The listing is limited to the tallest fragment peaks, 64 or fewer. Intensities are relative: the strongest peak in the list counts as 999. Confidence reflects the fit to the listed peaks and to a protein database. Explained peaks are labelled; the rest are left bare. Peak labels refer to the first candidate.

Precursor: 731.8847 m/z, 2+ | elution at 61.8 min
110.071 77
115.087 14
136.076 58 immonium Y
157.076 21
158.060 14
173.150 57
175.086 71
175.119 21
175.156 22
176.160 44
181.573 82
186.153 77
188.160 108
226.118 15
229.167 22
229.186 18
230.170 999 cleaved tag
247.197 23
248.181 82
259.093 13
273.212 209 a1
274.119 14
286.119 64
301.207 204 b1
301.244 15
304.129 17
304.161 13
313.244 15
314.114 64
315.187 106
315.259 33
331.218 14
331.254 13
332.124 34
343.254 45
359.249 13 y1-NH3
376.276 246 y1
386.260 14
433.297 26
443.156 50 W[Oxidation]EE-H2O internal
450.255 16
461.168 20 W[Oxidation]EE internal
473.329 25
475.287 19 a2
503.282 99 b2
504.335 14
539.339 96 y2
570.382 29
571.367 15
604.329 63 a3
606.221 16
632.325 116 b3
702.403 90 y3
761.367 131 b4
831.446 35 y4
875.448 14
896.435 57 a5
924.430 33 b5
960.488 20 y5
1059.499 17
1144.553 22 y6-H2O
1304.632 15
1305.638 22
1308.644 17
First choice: [TMT6plex]-AW[Oxidation]EEYYK[TMT6plex] (fairly confident, 90%)
Mods: a TMT 6/10/11-plex tag on the N-terminus, oxidation on W2 and a TMT 6/10/11-plex tag on K7
Elemental formula: C64[13C]8H101N11[15N]2O19
Monoisotopic mass: 1461.7546 Da
Error: +0.2 ppm
Intensity explained: 64%
Cleavages seen: 6 of 6
Measured neutral mass: 1461.755 Da

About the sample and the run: This one is from Mus musculus. Recorded for this sample: strain: C57BL/6J background; material: hippocampus; time: postnatal day 20; extract: total proteome (phospho-enrichment flow-through), high-pH reversed-phase fraction; tmt mix: 5 control and 5 Ndr1/2 double knockout hippocampi; fraction: high-pH fraction 4. Proteolytic enzyme: trypsin. The instrument was Orbitrap Eclipse, and the fragmentation method was HCD.